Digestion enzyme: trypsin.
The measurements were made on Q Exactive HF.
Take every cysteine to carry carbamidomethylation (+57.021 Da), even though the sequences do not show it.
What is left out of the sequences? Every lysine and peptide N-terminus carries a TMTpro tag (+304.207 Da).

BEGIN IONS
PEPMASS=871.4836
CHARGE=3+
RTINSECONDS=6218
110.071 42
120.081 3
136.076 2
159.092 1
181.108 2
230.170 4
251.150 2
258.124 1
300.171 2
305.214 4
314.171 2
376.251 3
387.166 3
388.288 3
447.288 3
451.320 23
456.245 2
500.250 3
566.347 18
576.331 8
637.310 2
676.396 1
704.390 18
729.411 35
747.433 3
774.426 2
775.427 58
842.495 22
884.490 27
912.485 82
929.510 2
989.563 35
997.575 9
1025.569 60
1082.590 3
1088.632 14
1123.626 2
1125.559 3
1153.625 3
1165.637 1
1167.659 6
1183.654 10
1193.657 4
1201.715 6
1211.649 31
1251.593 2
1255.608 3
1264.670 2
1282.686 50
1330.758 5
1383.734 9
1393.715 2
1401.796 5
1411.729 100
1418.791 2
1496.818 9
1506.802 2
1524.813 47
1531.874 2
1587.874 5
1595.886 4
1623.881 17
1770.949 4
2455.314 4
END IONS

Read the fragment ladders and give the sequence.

In neutral form, the 3+ precursor at m/z 871.4836 has a mass of 2611.429 Da.

y series, read from the C-terminus, starting from water plus a proton (19.018):
y1 451.320: +432.302 = K(+304.21)
y2 566.347: +115.027 = D
y3 729.411: +163.064 = Y
y4 842.495: +113.084 = L/I
y5 989.563: +147.068 = F
y6 1088.632: +99.069 = V
y7 1201.715: +113.083 = L/I
y8 1330.758: +129.043 = E
y9 1401.796: +71.038 = A
y10 1587.874: +186.078 = W
Taking the last y ion from MH+ leaves 1024.56 = a stretch of undetermined residues

For the b series, read from the N-terminus and start from a proton (1.007):
b1 376.251: +375.244 = A with the terminal +304.21
b2 447.288: +71.037 = A
b3 576.331: +129.043 = E
b4 704.390: +128.059 = Q
b5 775.427: +71.037 = A
b6 912.485: +137.058 = H
b7 1025.569: +113.084 = L/I
b8 1211.649: +186.080 = W
b9 1282.686: +71.037 = A
b10 1411.729: +129.043 = E
b11 1524.813: +113.084 = L/I
b12 1623.881: +99.068 = V
b13 1770.949: +147.068 = F

The match is the peptide AAEQAHLWAELVFLYDK. Its calculated mass is 2611.430 Da. The steps do not tell L from I, so the letters chosen there are not shown by the ladders.

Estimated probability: 0.99
Fragment assignments:
  110.071 H immonium
  120.081 F immonium
  136.076 Y immonium
  159.092 W immonium
  251.150 internal HL
  258.124 internal WA
  300.171 internal LW
  305.214 cleaved tag
  314.171 internal AEL
  376.251 b1+
  387.166 internal WAE
  447.288 b2+
  451.320 y1+
  500.250 internal LWAE
  566.347 y2+
  576.331 b3+
  676.396 a4+
  704.390 b4+
  729.411 y3+
  747.433 a5+
  775.427 b5+
  842.495 y4+
  884.490 a6+
  912.485 b6+
  989.563 y5+
  997.575 a7+
  1025.569 b7+
  1088.632 y6+
  1183.654 a8+
  1201.715 y7+
  1211.649 b8+
  1264.670 b9-H2O+
  1282.686 b9+
  1330.758 y8+
  1383.734 a10+
  1393.715 b10-H2O+
  1401.796 y9+
  1411.729 b10+
  1496.818 a11+
  1506.802 b11-H2O+
  1524.813 b11+
  1587.874 y10+
  1595.886 a12+
  1623.881 b12+
  1770.949 b13+